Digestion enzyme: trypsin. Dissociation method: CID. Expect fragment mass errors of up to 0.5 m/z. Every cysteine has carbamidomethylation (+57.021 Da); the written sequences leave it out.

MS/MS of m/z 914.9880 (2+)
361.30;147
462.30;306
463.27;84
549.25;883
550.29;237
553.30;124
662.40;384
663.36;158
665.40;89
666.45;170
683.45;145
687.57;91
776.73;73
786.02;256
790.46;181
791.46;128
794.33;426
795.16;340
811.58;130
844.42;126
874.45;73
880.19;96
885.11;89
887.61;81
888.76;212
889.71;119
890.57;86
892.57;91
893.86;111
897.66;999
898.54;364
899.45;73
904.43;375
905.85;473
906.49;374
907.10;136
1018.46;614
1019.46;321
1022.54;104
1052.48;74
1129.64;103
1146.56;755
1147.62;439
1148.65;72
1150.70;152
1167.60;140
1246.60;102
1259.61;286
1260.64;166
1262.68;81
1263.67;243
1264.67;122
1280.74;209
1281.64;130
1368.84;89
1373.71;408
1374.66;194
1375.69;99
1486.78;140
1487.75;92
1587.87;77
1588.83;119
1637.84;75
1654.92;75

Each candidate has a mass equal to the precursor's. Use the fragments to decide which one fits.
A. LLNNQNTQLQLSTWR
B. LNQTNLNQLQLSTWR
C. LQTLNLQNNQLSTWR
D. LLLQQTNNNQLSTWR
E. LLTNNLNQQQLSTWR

C: LQTLNLQNNQLSTWR.

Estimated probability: 99%
Assigned peaks: y2 = 361.30, y3 = 462.30, y4 = 549.25, y5 = 662.40, y6 = 790.46, y7 = 904.43, y8 = 1018.46, y9 = 1146.56, y10 = 1259.61, y11 = 1373.71, y11 2+ = 687.57, y12 = 1486.78, y13 = 1587.87, y13 2+ = 794.33, b6 = 683.45, b7 = 811.58, b10 = 1167.60, b11 = 1280.74, b14 = 1654.92, y9-NH3 = 1129.64, b5-NH3 = 553.30, b6-H2O = 665.40, b6-NH3 = 666.45, b9-NH3 = 1022.54, b11-H2O = 1262.68, b11-NH3 = 1263.67, b14-NH3 = 1637.84, parent-H2O 2+ = 905.85, y3 isotope = 463.27, y4 isotope = 550.29, y5 isotope = 663.36, y8 isotope = 1019.46, y9 isotope = 1147.62, y10 isotope = 1260.64, b11-NH3 isotope = 1264.67, b11 isotope = 1281.64, y11 isotope = 1374.66, y12 isotope = 1487.75